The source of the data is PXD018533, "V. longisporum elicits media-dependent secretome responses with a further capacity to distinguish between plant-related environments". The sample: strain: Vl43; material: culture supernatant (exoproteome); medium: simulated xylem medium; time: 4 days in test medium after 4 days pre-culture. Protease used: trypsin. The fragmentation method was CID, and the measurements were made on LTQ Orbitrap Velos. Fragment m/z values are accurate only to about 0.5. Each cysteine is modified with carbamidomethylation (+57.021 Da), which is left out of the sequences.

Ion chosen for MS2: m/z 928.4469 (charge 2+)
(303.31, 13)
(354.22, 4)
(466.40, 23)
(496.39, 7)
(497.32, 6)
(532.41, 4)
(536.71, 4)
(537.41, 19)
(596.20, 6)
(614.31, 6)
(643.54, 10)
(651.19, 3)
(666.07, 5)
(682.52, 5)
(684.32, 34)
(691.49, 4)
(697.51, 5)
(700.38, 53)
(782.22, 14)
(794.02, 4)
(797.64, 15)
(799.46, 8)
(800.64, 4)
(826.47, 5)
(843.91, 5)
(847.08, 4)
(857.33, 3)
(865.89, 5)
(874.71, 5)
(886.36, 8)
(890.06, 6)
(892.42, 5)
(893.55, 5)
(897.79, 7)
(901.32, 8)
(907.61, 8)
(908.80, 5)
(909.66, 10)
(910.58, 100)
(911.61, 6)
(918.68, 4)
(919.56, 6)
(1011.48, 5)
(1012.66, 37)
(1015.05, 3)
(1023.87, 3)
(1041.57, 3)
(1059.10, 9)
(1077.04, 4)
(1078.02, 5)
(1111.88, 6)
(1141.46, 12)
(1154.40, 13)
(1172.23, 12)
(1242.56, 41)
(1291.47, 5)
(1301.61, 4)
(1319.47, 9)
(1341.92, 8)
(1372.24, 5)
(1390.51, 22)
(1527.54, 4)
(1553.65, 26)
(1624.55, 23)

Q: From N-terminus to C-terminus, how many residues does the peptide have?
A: 18 amino acid residues.

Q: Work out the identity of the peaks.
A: 303.31 [y3+], 466.40 [y4+], 537.41 [y5+], 596.20 [b7-H2O+], 614.31 [b7+], 684.32 [y6+], 797.64 [y7+], 826.47 [b9-H2O+], 857.33 [y16++], 907.61 [y8-H2O+], 908.80 [y8-H2O+ isotope], 919.56 [parent-H2O++], 1012.66 [y9+], 1041.57 [b11-H2O+], 1141.46 [y10+], 1154.40 [b12-H2O+], 1172.23 [b12+], 1242.56 [y11+], 1291.47 [a13+], 1301.61 [b13-H2O+], 1319.47 [b13+], 1341.92 [y12+], 1390.51 [b14+], 1527.54 [y14+], 1553.65 [b15+], 1624.55 [b16+]

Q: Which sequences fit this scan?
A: AAGEGEVTESQLFAYAGR
Confidence in the match: 0.99

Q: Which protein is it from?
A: Ricin B lectin domain-containing protein (HYQ45_000994, A0A8I3A122), residues 193 to 210; the same sequence is also encoded elsewhere (other genes: 2).

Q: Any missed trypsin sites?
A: Missed cleavages: none.

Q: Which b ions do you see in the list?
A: b7, b12, b13, b14, b15 and b16.

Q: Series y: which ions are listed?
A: y3, y4, y5, y6, y7, y9, y10, y11, y12, y14 and y16.